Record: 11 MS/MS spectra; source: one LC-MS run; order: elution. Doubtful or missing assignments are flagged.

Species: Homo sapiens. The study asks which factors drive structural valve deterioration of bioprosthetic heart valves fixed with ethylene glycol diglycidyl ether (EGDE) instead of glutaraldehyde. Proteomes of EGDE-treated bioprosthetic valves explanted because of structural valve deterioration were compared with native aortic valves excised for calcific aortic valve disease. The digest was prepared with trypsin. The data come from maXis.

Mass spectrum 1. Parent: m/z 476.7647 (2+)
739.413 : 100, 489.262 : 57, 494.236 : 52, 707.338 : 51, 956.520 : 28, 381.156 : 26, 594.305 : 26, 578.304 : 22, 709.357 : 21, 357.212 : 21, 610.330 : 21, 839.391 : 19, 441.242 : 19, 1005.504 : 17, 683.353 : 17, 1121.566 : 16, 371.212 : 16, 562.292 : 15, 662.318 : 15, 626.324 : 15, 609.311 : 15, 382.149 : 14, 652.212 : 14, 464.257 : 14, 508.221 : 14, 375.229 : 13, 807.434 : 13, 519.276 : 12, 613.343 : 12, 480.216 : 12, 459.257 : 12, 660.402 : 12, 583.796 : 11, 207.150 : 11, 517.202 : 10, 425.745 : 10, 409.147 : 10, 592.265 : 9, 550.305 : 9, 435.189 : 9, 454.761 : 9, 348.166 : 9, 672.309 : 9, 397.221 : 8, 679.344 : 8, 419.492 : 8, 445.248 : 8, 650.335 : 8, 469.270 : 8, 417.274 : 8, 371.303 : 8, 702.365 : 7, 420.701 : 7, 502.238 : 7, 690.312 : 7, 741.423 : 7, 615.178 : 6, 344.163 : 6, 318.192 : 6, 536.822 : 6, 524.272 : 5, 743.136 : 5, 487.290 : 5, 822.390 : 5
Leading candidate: [+57.0215]-GVLHNEVK
Probability correct: 0.70
Lower-ranked matches: nothing close
Identified fragments:
739.413 : 100 y6, 489.262 : 57 y4, 494.236 : 52 int. LHNE, 707.338 : 51 b6, 956.520 : 28 ?, 381.156 : 26 ?, 594.305 : 26 ?, 578.304 : 22 b5, 709.357 : 21 ?, 357.212 : 21 y3-H2O, 610.330 : 21 ?, 839.391 : 19 ?, 441.242 : 19 ?, 1005.504 : 17 ?, 683.353 : 17 ?, 1121.566 : 16 ?, 371.212 : 16 ?, 562.292 : 15 ?, 662.318 : 15 ?, 626.324 : 15 y5, 609.311 : 15 y5-NH3, 382.149 : 14 ?, 652.212 : 14 ?, 464.257 : 14 b4, 508.221 : 14 ?, 375.229 : 13 y3, 807.434 : 13 ?, 519.276 : 12 ?, 613.343 : 12 ?, 480.216 : 12 int. HNEV, 459.257 : 12 ?, 660.402 : 12 ?, 583.796 : 11 ?, 207.150 : 11 ?, 517.202 : 10 ?, 425.745 : 10 ?, 409.147 : 10 ?, 592.265 : 9 ?, 550.305 : 9 a5, 435.189 : 9 ?, 454.761 : 9 ?, 348.166 : 9 ?, 672.309 : 9 ?, 397.221 : 8 ?, 679.344 : 8 ?, 419.492 : 8 ?, 445.248 : 8 ?, 650.335 : 8 ?, 469.270 : 8 ?, 417.274 : 8 ?, 371.303 : 8 ?, 702.365 : 7 ?, 420.701 : 7 ?, 502.238 : 7 ?, 690.312 : 7 b6-NH3, 741.423 : 7 ?, 615.178 : 6 ?, 344.163 : 6 ?, 318.192 : 6 ?, 536.822 : 6 ?, 524.272 : 5 ?, 743.136 : 5 ?, 487.290 : 5 ?, 822.390 : 5 ?

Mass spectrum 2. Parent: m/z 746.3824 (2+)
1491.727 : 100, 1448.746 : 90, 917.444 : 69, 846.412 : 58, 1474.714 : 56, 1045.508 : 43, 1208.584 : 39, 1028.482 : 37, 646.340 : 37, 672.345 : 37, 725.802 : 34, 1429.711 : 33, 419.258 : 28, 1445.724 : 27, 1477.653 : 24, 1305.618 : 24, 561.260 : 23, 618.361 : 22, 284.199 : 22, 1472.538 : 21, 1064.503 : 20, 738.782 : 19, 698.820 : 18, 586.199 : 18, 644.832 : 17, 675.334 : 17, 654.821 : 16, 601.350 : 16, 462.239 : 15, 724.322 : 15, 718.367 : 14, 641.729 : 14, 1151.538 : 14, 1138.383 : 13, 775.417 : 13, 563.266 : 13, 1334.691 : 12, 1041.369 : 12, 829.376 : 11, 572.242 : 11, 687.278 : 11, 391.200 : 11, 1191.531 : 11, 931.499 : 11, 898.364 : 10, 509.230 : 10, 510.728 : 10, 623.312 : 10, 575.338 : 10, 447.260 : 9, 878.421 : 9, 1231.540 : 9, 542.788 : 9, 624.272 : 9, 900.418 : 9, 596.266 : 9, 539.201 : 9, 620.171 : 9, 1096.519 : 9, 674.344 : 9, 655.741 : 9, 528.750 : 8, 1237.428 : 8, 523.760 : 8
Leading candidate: LAVYQAGAR[+0.9840]EGAER
Probability correct: 0.40
Lower-ranked matches: nothing close
Identified fragments:
1491.727 : 100 ?, 1448.746 : 90 ?, 917.444 : 69 y9, 846.412 : 58 y8, 1474.714 : 56 ?, 1045.508 : 43 y10, 1208.584 : 39 y11, 1028.482 : 37 y10-NH3, 646.340 : 37 ?, 672.345 : 37 ?, 725.802 : 34 ?, 1429.711 : 33 ?, 419.258 : 28 ?, 1445.724 : 27 ?, 1477.653 : 24 ?, 1305.618 : 24 ?, 561.260 : 23 y5, 618.361 : 22 ?, 284.199 : 22 b3, 1472.538 : 21 ?, 1064.503 : 20 ?, 738.782 : 19 ?, 698.820 : 18 ?, 586.199 : 18 ?, 644.832 : 17 ?, 675.334 : 17 ?, 654.821 : 16 ?, 601.350 : 16 ?, 462.239 : 15 int. AVYQ, 724.322 : 15 ?, 718.367 : 14 ?, 641.729 : 14 ?, 1151.538 : 14 ?, 1138.383 : 13 ?, 775.417 : 13 ?, 563.266 : 13 ?, 1334.691 : 12 ?, 1041.369 : 12 ?, 829.376 : 11 y8-NH3, 572.242 : 11 ?, 687.278 : 11 ?, 391.200 : 11 int. VYQ, 1191.531 : 11 y11-NH3, 931.499 : 11 b9, 898.364 : 10 ?, 509.230 : 10 ?, 510.728 : 10 ?, 623.312 : 10 ?, 575.338 : 10 ?, 447.260 : 9 b4, 878.421 : 9 ?, 1231.540 : 9 ?, 542.788 : 9 ?, 624.272 : 9 ?, 900.418 : 9 y9-NH3, 596.266 : 9 y11-NH3^2, 539.201 : 9 ?, 620.171 : 9 ?, 1096.519 : 9 ?, 674.344 : 9 ?, 655.741 : 9 ?, 528.750 : 8 ?, 1237.428 : 8 ?, 523.760 : 8 ?

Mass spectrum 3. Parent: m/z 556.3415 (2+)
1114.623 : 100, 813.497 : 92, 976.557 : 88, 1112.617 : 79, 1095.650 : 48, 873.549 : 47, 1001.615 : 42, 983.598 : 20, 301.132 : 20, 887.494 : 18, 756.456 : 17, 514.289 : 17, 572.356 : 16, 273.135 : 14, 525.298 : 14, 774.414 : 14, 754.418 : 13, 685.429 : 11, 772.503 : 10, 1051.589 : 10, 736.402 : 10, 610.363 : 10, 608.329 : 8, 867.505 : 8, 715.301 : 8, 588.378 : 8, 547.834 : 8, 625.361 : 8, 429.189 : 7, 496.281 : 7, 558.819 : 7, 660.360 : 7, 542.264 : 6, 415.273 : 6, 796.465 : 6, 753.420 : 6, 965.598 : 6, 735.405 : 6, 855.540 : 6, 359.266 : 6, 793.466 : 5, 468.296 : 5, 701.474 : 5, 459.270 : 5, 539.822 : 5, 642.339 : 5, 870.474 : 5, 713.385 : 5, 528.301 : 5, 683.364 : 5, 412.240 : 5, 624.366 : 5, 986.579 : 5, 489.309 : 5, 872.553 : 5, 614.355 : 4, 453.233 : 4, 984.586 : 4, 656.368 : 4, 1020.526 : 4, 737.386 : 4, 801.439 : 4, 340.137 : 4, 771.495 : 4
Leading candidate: no peptide assigned

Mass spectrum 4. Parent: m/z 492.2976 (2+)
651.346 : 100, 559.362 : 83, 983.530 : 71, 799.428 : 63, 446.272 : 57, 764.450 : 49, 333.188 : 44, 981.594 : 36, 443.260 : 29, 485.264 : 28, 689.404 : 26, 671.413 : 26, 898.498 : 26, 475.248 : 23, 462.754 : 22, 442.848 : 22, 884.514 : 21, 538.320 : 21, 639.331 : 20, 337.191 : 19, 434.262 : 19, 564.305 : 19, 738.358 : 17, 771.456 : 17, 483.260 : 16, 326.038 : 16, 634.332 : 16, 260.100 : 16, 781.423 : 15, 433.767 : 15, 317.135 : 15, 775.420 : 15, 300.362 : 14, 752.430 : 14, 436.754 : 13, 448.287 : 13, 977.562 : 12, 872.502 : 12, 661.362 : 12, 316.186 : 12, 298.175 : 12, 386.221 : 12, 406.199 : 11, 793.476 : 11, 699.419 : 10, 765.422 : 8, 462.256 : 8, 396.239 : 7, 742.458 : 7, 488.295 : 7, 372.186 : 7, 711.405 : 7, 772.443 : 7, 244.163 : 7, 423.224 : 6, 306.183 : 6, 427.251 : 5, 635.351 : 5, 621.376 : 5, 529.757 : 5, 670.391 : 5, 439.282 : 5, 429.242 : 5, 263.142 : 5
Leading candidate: VLTE[-18.0106]IIASR
Probability correct: 0.50
Lower-ranked matches: VLT[-18.0106]EIIASR 0.35
The peaks do not settle the modification site.
Identified fragments for the first candidate:
651.346 : 100 ?, 559.362 : 83 y5, 983.530 : 71 ?, 799.428 : 63 ?, 446.272 : 57 y4, 764.450 : 49 ?, 333.188 : 44 y3, 981.594 : 36 ?, 443.260 : 29 ?, 485.264 : 28 ?, 689.404 : 26 ?, 671.413 : 26 ?, 898.498 : 26 ?, 475.248 : 23 ?, 462.754 : 22 ?, 442.848 : 22 ?, 884.514 : 21 y8, 538.320 : 21 b5, 639.331 : 20 ?, 337.191 : 19 ?, 434.262 : 19 ?, 564.305 : 19 ?, 738.358 : 17 ?, 771.456 : 17 ?, 483.260 : 16 ?, 326.038 : 16 ?, 634.332 : 16 ?, 260.100 : 16 ?, 781.423 : 15 ?, 433.767 : 15 y8-H2O^2, 317.135 : 15 ?, 775.420 : 15 ?, 300.362 : 14 ?, 752.430 : 14 ?, 436.754 : 13 ?, 448.287 : 13 ?, 977.562 : 12 ?, 872.502 : 12 ?, 661.362 : 12 ?, 316.186 : 12 ?, 298.175 : 12 ?, 386.221 : 12 y7^2, 406.199 : 11 ?, 793.476 : 11 ?, 699.419 : 10 ?, 765.422 : 8 ?, 462.256 : 8 ?, 396.239 : 7 ?, 742.458 : 7 ?, 488.295 : 7 ?, 372.186 : 7 ?, 711.405 : 7 ?, 772.443 : 7 ?, 244.163 : 7 ?, 423.224 : 6 ?, 306.183 : 6 ?, 427.251 : 5 ?, 635.351 : 5 ?, 621.376 : 5 ?, 529.757 : 5 ?, 670.391 : 5 y6, 439.282 : 5 ?, 429.242 : 5 y4-NH3, 263.142 : 5 ?

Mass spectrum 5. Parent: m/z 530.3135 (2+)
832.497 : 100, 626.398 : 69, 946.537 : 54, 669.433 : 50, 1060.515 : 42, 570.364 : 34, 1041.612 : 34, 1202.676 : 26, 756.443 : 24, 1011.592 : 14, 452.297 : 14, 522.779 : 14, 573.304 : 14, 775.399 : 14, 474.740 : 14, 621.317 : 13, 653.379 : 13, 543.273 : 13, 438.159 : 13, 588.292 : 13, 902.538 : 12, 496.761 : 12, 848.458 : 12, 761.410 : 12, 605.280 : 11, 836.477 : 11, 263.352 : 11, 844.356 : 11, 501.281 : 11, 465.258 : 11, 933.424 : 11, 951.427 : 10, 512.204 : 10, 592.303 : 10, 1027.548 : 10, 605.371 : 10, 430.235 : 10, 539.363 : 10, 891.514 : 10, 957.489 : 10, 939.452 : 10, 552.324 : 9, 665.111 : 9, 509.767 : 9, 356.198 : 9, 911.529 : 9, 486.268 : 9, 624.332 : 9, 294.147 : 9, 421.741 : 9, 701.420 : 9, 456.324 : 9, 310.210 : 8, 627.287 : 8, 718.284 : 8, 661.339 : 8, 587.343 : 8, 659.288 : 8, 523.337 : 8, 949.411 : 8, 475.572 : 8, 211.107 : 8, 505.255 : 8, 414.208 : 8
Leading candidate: INYVNPVIK
Probability correct: 0.99
Lower-ranked matches: nothing close
Molecular formula: C50H82N12O13
Monoisotopic mass: 1058.6124 Da
Precursor mass error: +0.0 ppm
Termini: one end was not made by the enzyme
Stretches of unproven order: P6-K9
Identified fragments:
832.497 : 100 y7, 626.398 : 69 ?, 946.537 : 54 y8, 669.433 : 50 y6, 1060.515 : 42 ?, 570.364 : 34 y5, 1041.612 : 34 ?, 1202.676 : 26 ?, 756.443 : 24 ?, 1011.592 : 14 ?, 452.297 : 14 ?, 522.779 : 14 ?, 573.304 : 14 ?, 775.399 : 14 ?, 474.740 : 14 ?, 621.317 : 13 ?, 653.379 : 13 ?, 543.273 : 13 ?, 438.159 : 13 ?, 588.292 : 13 ?, 902.538 : 12 ?, 496.761 : 12 ?, 848.458 : 12 ?, 761.410 : 12 ?, 605.280 : 11 ?, 836.477 : 11 ?, 263.352 : 11 ?, 844.356 : 11 ?, 501.281 : 11 ?, 465.258 : 11 y8-NH3^2, 933.424 : 11 ?, 951.427 : 10 ?, 512.204 : 10 ?, 592.303 : 10 ?, 1027.548 : 10 ?, 605.371 : 10 ?, 430.235 : 10 ?, 539.363 : 10 ?, 891.514 : 10 ?, 957.489 : 10 ?, 939.452 : 10 ?, 552.324 : 9 ?, 665.111 : 9 ?, 509.767 : 9 ?, 356.198 : 9 ?, 911.529 : 9 ?, 486.268 : 9 ?, 624.332 : 9 ?, 294.147 : 9 ?, 421.741 : 9 ?, 701.420 : 9 ?, 456.324 : 9 y4, 310.210 : 8 ?, 627.287 : 8 ?, 718.284 : 8 ?, 661.339 : 8 ?, 587.343 : 8 ?, 659.288 : 8 ?, 523.337 : 8 ?, 949.411 : 8 ?, 475.572 : 8 ?, 211.107 : 8 b2-NH3, 505.255 : 8 ?, 414.208 : 8 ?

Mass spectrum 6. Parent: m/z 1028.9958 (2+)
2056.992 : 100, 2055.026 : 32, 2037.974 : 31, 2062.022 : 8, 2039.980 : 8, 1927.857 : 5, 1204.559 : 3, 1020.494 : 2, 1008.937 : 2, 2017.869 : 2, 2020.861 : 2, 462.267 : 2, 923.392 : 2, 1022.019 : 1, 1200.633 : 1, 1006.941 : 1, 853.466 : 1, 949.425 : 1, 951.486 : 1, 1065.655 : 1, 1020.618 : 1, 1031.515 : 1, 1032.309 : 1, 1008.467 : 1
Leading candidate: [+57.0215]-EPQDTYHYLPFSLPHR
Probability correct: 0.25
Lower-ranked matches: EPQDTYH[+57.0215]YLPFSLPHR 0.05
The peaks do not settle the modification site.
Identified fragments for the first candidate:
2056.992 : 100 prec, 2055.026 : 32 ?, 2037.974 : 31 ?, 2062.022 : 8 ?, 2039.980 : 8 ?, 1927.857 : 5 ?, 1204.559 : 3 ?, 1020.494 : 2 prec-NH3^2, 1008.937 : 2 ?, 2017.869 : 2 ?, 2020.861 : 2 ?, 462.267 : 2 ?, 923.392 : 2 ?, 1022.019 : 1 ?, 1200.633 : 1 ?, 1006.941 : 1 ?, 853.466 : 1 y7, 949.425 : 1 ?, 951.486 : 1 ?, 1065.655 : 1 ?, 1020.618 : 1 ?, 1031.515 : 1 ?, 1032.309 : 1 ?, 1008.467 : 1 ?

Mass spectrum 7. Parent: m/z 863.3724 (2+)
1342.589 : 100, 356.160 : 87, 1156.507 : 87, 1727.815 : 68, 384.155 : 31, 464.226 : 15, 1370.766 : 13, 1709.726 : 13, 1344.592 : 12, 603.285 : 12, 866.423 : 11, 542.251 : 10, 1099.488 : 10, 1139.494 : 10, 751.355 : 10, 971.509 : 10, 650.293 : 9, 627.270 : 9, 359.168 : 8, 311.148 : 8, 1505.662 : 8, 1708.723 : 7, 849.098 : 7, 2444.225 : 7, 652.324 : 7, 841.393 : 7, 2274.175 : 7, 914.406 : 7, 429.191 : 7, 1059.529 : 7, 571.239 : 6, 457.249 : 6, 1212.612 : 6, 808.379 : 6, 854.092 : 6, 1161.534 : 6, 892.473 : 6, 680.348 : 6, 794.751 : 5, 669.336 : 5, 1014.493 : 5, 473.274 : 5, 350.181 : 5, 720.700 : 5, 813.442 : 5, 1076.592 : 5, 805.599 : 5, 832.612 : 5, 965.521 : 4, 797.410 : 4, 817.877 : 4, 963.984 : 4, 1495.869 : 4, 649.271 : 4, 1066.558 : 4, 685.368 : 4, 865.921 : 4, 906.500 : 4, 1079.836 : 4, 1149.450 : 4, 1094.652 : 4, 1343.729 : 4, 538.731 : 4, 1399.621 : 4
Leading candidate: none found

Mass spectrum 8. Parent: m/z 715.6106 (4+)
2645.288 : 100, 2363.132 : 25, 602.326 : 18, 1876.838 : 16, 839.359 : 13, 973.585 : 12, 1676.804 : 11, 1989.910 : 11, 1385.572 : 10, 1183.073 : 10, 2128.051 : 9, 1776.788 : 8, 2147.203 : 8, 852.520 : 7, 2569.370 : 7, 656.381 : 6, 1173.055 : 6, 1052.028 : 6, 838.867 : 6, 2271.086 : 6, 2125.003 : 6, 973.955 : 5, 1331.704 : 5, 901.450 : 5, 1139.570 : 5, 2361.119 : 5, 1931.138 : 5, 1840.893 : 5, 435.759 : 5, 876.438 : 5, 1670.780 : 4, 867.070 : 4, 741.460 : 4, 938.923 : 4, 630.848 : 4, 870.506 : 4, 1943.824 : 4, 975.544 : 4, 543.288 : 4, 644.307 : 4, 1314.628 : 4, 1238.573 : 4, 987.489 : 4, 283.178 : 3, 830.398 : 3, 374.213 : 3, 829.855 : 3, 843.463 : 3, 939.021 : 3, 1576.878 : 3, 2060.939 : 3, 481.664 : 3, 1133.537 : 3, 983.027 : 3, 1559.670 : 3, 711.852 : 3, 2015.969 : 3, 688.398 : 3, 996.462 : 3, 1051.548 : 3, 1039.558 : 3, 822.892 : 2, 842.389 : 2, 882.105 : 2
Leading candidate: ITPGKPYILTVPGHLDEM[+15.9949]QLDIQAR plus a calcium ion in place of two protons (+37.947 Da), site not determined
Probability correct: 0.20
Lower-ranked matches: ITPGKPYILTVP[+15.9949]GHLDEMQLDIQAR, carrying a calcium ion in place of two protons (+37.947 Da) at an undetermined site 0.15
The peaks do not settle the modification site.
Identified fragments for the first candidate:
2645.288 : 100 y23, 2363.132 : 25 y20, 602.326 : 18 y5, 1876.838 : 16 y16, 839.359 : 13 ?, 973.585 : 12 ?, 1676.804 : 11 ?, 1989.910 : 11 y17, 1385.572 : 10 ?, 1183.073 : 10 ?, 2128.051 : 9 ?, 1776.788 : 8 ?, 2147.203 : 8 ?, 852.520 : 7 ?, 2569.370 : 7 ?, 656.381 : 6 ?, 1173.055 : 6 y20-H2O^2, 1052.028 : 6 ?, 838.867 : 6 y14^2, 2271.086 : 6 ?, 2125.003 : 6 ?, 973.955 : 5 ?, 1331.704 : 5 ?, 901.450 : 5 ?, 1139.570 : 5 ?, 2361.119 : 5 ?, 1931.138 : 5 ?, 1840.893 : 5 ?, 435.759 : 5 b8^2, 876.438 : 5 ?, 1670.780 : 4 ?, 867.070 : 4 ?, 741.460 : 4 ?, 938.923 : 4 y16^2, 630.848 : 4 ?, 870.506 : 4 b8, 1943.824 : 4 ?, 975.544 : 4 ?, 543.288 : 4 int. PGKPY, 644.307 : 4 ?, 1314.628 : 4 y23-NH3^2, 1238.573 : 4 ?, 987.489 : 4 ?, 283.178 : 3 ?, 830.398 : 3 ?, 374.213 : 3 y3, 829.855 : 3 y14-H2O^2, 843.463 : 3 y7, 939.021 : 3 ?, 1576.878 : 3 ?, 2060.939 : 3 ?, 481.664 : 3 ?, 1133.537 : 3 y19^2, 983.027 : 3 ?, 1559.670 : 3 ?, 711.852 : 3 ?, 2015.969 : 3 ?, 688.398 : 3 ?, 996.462 : 3 ?, 1051.548 : 3 ?, 1039.558 : 3 ?, 822.892 : 2 ?, 842.389 : 2 ?, 882.105 : 2 ?

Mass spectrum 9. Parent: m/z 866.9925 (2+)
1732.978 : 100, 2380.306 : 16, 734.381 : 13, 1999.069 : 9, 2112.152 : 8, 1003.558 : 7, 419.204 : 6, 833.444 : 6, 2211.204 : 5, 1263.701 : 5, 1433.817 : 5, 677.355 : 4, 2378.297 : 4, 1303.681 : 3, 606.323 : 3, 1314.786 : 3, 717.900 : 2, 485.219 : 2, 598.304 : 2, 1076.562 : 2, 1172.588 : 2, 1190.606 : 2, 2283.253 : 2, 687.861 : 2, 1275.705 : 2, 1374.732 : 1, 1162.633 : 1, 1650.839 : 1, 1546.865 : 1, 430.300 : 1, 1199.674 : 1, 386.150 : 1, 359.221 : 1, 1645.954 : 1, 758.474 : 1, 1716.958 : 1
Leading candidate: RFDPQFALTNIAVLK
Probability correct: 0.90
Lower-ranked matches: nothing close
Molecular formula: C81H129N21O21
Monoisotopic mass: 1731.9672 Da
Precursor mass error: +1.9 ppm
Termini: one end was not made by the enzyme
Stretches of unproven order: R1-D3, P4-L8, V13-K15
Identified fragments:
1732.978 : 100 prec, 2380.306 : 16 ?, 734.381 : 13 ?, 1999.069 : 9 ?, 2112.152 : 8 ?, 1003.558 : 7 ?, 419.204 : 6 b3, 833.444 : 6 ?, 2211.204 : 5 ?, 1263.701 : 5 ?, 1433.817 : 5 ?, 677.355 : 4 ?, 2378.297 : 4 ?, 1303.681 : 3 b11, 606.323 : 3 ?, 1314.786 : 3 y12, 717.900 : 2 ?, 485.219 : 2 ?, 598.304 : 2 ?, 1076.562 : 2 b9, 1172.588 : 2 b10-H2O, 1190.606 : 2 b10, 2283.253 : 2 ?, 687.861 : 2 b12^2, 1275.705 : 2 ?, 1374.732 : 1 b12, 1162.633 : 1 ?, 1650.839 : 1 ?, 1546.865 : 1 ?, 430.300 : 1 y4, 1199.674 : 1 ?, 386.150 : 1 ?, 359.221 : 1 ?, 1645.954 : 1 ?, 758.474 : 1 y7, 1716.958 : 1 ?

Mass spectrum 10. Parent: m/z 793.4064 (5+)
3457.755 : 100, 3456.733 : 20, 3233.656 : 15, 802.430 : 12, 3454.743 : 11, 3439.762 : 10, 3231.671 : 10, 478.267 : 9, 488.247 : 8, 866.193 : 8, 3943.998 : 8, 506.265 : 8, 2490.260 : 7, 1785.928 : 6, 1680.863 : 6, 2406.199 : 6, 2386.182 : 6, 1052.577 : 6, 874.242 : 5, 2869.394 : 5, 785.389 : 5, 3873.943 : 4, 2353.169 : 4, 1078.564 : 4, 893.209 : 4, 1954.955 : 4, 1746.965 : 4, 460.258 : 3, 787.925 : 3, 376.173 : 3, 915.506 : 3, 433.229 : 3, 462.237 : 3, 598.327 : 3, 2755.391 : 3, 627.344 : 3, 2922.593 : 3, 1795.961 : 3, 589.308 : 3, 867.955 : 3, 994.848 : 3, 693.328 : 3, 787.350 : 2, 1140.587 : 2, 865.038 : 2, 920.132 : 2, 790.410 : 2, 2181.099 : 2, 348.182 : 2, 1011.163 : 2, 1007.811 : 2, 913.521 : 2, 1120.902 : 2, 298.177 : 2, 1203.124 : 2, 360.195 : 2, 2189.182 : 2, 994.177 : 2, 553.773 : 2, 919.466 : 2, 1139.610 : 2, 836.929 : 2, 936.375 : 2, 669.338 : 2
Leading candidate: AGTYLPQ[+0.9840]SYLIHEHMVITDRIENIDHLGFFIYR
Probability correct: 0.65
Lower-ranked matches: AGTYLPQSYLIHEHMVITDRIEN[+0.9840]IDHLGFFIYR 0.20
The peaks do not settle the modification site.
Identified fragments for the first candidate:
3457.755 : 100 y28, 3456.733 : 20 ?, 3233.656 : 15 ?, 802.430 : 12 y6, 3454.743 : 11 ?, 3439.762 : 10 y28-H2O, 3231.671 : 10 y26, 478.267 : 9 a5, 488.247 : 8 b5-H2O, 866.193 : 8 ?, 3943.998 : 8 ?, 506.265 : 8 b5, 2490.260 : 7 ?, 1785.928 : 6 y29^2, 1680.863 : 6 y27^2, 2406.199 : 6 ?, 2386.182 : 6 ?, 1052.577 : 6 y8, 874.242 : 5 ?, 2869.394 : 5 ?, 785.389 : 5 y6-NH3, 3873.943 : 4 y32-H2O, 2353.169 : 4 ?, 1078.564 : 4 ?, 893.209 : 4 ?, 1954.955 : 4 b17, 1746.965 : 4 ?, 460.258 : 3 ?, 787.925 : 3 ?, 376.173 : 3 ?, 915.506 : 3 y7, 433.229 : 3 ?, 462.237 : 3 ?, 598.327 : 3 y4, 2755.391 : 3 y22, 627.344 : 3 ?, 2922.593 : 3 ?, 1795.961 : 3 ?, 589.308 : 3 ?, 867.955 : 3 ?, 994.848 : 3 ?, 693.328 : 3 ?, 787.350 : 2 ?, 1140.587 : 2 ?, 865.038 : 2 ?, 920.132 : 2 ?, 790.410 : 2 ?, 2181.099 : 2 ?, 348.182 : 2 ?, 1011.163 : 2 ?, 1007.811 : 2 ?, 913.521 : 2 ?, 1120.902 : 2 y27^3, 298.177 : 2 ?, 1203.124 : 2 ?, 360.195 : 2 ?, 2189.182 : 2 ?, 994.177 : 2 ?, 553.773 : 2 ?, 919.466 : 2 ?, 1139.610 : 2 ?, 836.929 : 2 ?, 936.375 : 2 ?, 669.338 : 2 ?

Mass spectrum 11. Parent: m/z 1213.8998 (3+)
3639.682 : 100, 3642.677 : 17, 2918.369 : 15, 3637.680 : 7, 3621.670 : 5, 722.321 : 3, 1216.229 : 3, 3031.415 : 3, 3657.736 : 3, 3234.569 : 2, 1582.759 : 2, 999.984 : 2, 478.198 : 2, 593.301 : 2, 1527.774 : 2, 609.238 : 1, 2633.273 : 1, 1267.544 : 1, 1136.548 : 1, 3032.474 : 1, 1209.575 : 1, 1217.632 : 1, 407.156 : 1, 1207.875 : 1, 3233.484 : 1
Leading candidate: NEYAMIGNNM[+15.9949]ITC[+57.0215]IN[+0.9840]GIWTELPMC[+57.0215]VATHQLK
Probability correct: 0.80
Lower-ranked matches: nothing close
Identified fragments:
3639.682 : 100 prec, 3642.677 : 17 ?, 2918.369 : 15 y25, 3637.680 : 7 ?, 3621.670 : 5 ?, 722.321 : 3 b6, 1216.229 : 3 ?, 3031.415 : 3 y26, 3657.736 : 3 ?, 3234.569 : 2 ?, 1582.759 : 2 ?, 999.984 : 2 y17^2, 478.198 : 2 b4, 593.301 : 2 ?, 1527.774 : 2 y13, 609.238 : 1 b5, 2633.273 : 1 y22, 1267.544 : 1 b11, 1136.548 : 1 y19^2, 3032.474 : 1 ?, 1209.575 : 1 ?, 1217.632 : 1 ?, 407.156 : 1 b3, 1207.875 : 1 prec-H2O^3, 3233.484 : 1 y28